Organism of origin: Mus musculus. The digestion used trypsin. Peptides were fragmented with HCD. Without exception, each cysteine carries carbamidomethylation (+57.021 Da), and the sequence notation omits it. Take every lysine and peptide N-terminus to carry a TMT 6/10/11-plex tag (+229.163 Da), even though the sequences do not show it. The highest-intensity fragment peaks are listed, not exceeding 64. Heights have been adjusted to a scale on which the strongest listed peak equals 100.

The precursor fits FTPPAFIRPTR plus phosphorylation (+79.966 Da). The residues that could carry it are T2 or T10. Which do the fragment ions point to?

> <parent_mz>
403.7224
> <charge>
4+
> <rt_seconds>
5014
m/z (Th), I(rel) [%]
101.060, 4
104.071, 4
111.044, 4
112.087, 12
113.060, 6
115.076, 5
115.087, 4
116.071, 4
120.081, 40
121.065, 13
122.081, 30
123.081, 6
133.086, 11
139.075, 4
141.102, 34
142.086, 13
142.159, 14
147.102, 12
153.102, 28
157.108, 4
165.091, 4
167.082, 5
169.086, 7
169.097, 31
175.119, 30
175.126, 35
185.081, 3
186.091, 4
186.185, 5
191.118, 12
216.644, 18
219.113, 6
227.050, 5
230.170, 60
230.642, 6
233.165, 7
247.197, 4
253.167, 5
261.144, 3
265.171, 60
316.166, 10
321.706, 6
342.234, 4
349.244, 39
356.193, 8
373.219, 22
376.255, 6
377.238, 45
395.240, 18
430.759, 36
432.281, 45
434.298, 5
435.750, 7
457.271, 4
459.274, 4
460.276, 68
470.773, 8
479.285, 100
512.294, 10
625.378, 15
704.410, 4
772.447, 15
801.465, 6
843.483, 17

Assigned site T2: FT(ph)PPAFIRPTR. Supporting ion data: y3 at 373.219, y7++ at 430.759 and y8++ at 479.285. Fit: T2, not T10.

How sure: very strong
Peak annotations:
ion	m/z
y1	175.119
y3	373.219
y5++	321.706
y6++	395.240
y7++	430.759
y8++	479.285
b1	377.238
y1-H2O	157.108
y3-NH3	356.193
y4-NH3	512.294
y5-NH3	625.378
y6-NH3	772.447
y7-NH3	843.483
y8-NH3++	470.773
b2-H3PO4	460.276
a1	349.244
internal PA-CO	141.102
internal PA	169.097
internal AF-CO	191.118
internal AF	219.113
internal PAF	316.166
immonium R-NH3	112.087
immonium F	120.081
whole tag	230.170